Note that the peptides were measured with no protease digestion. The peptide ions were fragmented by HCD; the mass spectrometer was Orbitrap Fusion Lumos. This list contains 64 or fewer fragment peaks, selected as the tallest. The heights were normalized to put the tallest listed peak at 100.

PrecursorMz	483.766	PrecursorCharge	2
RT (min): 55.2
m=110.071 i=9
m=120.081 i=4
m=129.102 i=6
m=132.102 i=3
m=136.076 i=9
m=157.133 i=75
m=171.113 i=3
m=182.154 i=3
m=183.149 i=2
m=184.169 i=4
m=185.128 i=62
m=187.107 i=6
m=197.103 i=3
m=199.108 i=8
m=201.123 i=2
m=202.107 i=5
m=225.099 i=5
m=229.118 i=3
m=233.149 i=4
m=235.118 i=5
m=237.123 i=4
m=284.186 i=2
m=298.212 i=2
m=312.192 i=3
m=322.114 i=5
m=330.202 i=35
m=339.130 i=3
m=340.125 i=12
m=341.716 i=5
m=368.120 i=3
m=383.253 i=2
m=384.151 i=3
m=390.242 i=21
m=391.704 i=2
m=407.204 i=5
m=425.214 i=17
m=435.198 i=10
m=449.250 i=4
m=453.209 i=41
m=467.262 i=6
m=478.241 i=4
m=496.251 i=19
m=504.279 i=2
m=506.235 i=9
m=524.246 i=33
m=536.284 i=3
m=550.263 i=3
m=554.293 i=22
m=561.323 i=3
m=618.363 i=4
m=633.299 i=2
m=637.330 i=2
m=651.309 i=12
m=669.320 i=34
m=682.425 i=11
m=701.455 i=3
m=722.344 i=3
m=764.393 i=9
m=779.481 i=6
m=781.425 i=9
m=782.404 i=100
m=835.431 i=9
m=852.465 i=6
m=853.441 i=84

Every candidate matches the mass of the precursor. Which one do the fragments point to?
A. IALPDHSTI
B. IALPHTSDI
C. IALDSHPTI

C fits best. Matched b and y ions by option: 9 for A, 8 for B and 13 for C.

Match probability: 99%
Annotation: 110.071 is immonium H, 132.102 is y1, 157.133 is a2, 171.113 is PT-CO internal, 185.128 is b2, 197.103 is SH-CO internal, 199.108 is PT internal, 201.123 is LD-CO internal, 225.099 is SH internal, 229.118 is LD internal, 233.149 is y2, 235.118 is HP internal, 298.212 is b3, 312.192 is y3-H2O, 322.114 is DSH-H2O internal, 330.202 is y3, 340.125 is DSH internal, 391.704 is y7(2+), 449.250 is y4-H2O, 453.209 is LDSH internal, 467.262 is y4, 536.284 is y5-H2O, 554.293 is y5, 637.330 is b6, 651.309 is y6-H2O, 669.320 is y6, 764.393 is y7-H2O, 782.404 is y7, 835.431 is b8, 853.441 is y8